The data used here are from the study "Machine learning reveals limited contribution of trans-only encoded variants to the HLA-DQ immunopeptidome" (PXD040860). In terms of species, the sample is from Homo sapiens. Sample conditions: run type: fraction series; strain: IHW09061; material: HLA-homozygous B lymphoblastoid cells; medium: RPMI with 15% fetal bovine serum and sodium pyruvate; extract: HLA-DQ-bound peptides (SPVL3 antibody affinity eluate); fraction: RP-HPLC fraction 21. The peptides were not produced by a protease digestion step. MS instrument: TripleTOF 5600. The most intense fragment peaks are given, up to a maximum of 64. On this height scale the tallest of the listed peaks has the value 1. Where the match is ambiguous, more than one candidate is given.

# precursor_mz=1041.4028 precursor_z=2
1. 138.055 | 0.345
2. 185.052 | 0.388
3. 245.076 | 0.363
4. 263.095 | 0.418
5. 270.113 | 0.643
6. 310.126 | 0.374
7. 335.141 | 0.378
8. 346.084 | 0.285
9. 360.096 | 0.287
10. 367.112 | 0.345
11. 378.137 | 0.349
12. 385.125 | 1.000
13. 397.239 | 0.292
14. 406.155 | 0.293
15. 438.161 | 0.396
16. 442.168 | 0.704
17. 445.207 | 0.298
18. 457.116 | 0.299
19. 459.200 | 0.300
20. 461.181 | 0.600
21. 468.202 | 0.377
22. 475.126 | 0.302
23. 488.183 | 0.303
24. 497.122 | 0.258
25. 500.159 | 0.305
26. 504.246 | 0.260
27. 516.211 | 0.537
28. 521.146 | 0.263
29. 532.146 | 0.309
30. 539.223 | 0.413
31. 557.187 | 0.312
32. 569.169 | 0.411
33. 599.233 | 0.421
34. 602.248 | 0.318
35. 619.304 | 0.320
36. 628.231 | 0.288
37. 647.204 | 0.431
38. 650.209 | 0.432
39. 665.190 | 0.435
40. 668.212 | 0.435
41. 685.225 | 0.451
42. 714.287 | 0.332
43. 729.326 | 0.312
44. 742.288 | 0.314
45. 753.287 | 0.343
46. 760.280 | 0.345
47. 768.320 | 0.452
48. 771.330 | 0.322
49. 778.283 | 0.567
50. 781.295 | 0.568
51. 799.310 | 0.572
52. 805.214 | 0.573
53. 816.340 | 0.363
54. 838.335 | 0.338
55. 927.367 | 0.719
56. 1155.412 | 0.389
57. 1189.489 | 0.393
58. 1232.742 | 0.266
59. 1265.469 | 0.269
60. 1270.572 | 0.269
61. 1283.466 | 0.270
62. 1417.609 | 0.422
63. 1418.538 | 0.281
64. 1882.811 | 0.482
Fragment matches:
ion	m/z
y2-H2O+	245.08
y2+	263.10
PGD internal	270.11
y3-H2O+	360.10
FDD internal	378.14
b5+	442.17
y4-H2O+	475.13
IQFD internal	504.25
b6+	557.19
y6-H2O+	647.20
y6+	665.19
b7-H2O+	668.21
y7-H2O+	760.28
a8+	771.33
y7+	778.28
b8-H2O+	781.30
b8+	799.31
b9+	927.37
y10+	1155.41
b11+	1189.49
y11-H2O+	1265.47
y11+	1283.47
b13+	1417.61
Best hit: GPGDDDEIQFDDIGDDDED
Confidence in the match: probable
Alternative assignments: none found
Backbone bonds with an ion: 8 of 18
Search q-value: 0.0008